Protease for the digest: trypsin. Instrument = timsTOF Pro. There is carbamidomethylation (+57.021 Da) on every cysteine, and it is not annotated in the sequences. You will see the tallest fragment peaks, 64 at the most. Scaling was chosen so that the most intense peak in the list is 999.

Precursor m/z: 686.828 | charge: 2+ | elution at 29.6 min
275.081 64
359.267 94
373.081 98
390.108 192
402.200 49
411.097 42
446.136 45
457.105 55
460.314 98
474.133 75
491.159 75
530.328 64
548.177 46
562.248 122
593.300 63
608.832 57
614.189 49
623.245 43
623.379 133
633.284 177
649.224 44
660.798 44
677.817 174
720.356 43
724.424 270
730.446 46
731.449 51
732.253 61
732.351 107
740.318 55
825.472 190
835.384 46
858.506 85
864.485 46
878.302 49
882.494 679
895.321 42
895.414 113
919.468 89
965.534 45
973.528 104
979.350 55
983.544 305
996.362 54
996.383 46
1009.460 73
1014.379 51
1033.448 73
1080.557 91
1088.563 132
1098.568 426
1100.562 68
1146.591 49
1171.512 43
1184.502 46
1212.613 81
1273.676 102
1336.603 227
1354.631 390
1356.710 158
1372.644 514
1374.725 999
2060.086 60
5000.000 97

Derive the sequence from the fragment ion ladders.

With m/z 686.828 and charge 2+, the precursor has a neutral mass of 1371.641 Da.

Take water plus a proton (19.018) as the start and read the y series from the C-terminus:
y(n) 359.267: +340.249 = residues left unassigned
y(n) 460.314: +101.047 = T
y(n) 623.379: +163.065 = Y
y(n) 724.424: +101.045 = T
y(n) 825.472: +101.048 = T
y(n) 882.494: +57.022 = G
y(n) 983.544: +101.050 = T
y(n) 1098.568: +115.024 = D
y(n) 1212.613: +114.045 = N
Intact peptide (MH+) less the final y ion: 160.04 = C(+57.02)

b series, read from the N-terminus, starting from a proton (1.007):
b2 275.081: +274.074 = a gap (could be C(+57.02) + N, in either order)
b3 390.108: +115.027 = D
b4 491.159: +101.051 = T
b5 548.177: +57.018 = G
b6 649.224: +101.047 = T
b(n) 1014.379: +365.155 = residues left unassigned
Delta (MH+ - H2O - last b): 340.26 = residues left unassigned

Together the steps give CNDTGTTYT(340.249 Da), with each open stretch written as its mass.

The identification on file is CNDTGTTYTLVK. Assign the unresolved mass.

340.249: LVK, 340.247 by calculation
The whole peptide comes to 1371.634 Da, against 1371.641 measured.

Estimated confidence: 99%
Peak labels: 359.267 is y3; 460.314 is y4; 623.379 is y5; 724.424 is y6; 825.472 is y7; 882.494 is y8; 983.544 is y9; 1098.568 is y10; 1212.613 is y11; 275.081 is b2; 390.108 is b3; 491.159 is b4; 548.177 is b5; 649.224 is b6; 1014.379 is b9; 864.485 is y8-H2O; 965.534 is y9-H2O; 1080.557 is y10-H2O; 373.081 is b3-NH3; 474.133 is b4-NH3; 895.321 is b8-H2O; 677.817 is parent-H2O(2+); 1372.644 is parent